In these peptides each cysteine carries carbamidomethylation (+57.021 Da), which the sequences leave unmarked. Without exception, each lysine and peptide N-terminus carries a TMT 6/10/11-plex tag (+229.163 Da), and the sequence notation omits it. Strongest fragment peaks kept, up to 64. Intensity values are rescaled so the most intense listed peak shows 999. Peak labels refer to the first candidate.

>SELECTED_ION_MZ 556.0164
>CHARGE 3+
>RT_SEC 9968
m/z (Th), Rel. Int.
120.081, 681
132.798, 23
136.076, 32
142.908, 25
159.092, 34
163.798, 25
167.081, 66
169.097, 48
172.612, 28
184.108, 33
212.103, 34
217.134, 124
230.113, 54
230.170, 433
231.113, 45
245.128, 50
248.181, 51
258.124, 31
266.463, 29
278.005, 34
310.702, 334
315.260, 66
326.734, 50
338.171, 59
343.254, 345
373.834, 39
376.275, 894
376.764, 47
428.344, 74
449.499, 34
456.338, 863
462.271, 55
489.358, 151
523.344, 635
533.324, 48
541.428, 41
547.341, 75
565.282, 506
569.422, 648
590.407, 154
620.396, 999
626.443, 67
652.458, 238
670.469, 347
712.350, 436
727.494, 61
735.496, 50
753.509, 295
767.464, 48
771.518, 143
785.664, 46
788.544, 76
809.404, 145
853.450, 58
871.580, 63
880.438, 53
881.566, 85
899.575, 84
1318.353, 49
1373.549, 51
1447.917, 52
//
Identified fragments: y1 376.275 | y2 523.344 | y3 620.396 | y3(2+) 310.702 | y4 767.464 | b1 343.254 | b2 456.338 | b3 569.422 | b4 670.469 | b5 771.518 | b6 899.575 | b4-H2O 652.458 | b5-H2O 753.509 | b6-H2O 881.566 | a1 315.260 | a2 428.344 | a3 541.428 | a6 871.580 | int(TQ-H2O) 212.103 | int(FP-CO) 217.134 | int(TQ) 230.113 | int(FP) 245.128 | imm. F 120.081 | intact tag 230.170
Candidate peptides:
1. LLLTTQFPFK | 99%
Modified residues: only the fixed ones; Calculated mass: 1665.0271 Da; Share of listed intensity explained: 73%; Taxon: Homo sapiens; Observed mass: 1665.027 Da; Order taken from the database: none

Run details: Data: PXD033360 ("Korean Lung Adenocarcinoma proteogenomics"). The sample originates from Homo sapiens. Sample details: material: lung tissue; clinical group: never-smoker lung adenocarcinoma without EGFR or ALK alteration; extract: tryptic peptides, high-pH reversed-phase fraction, global proteome; fraction: 12. enzyme=trypsin. Recorded with HCD fragmentation (instrument: Q Exactive).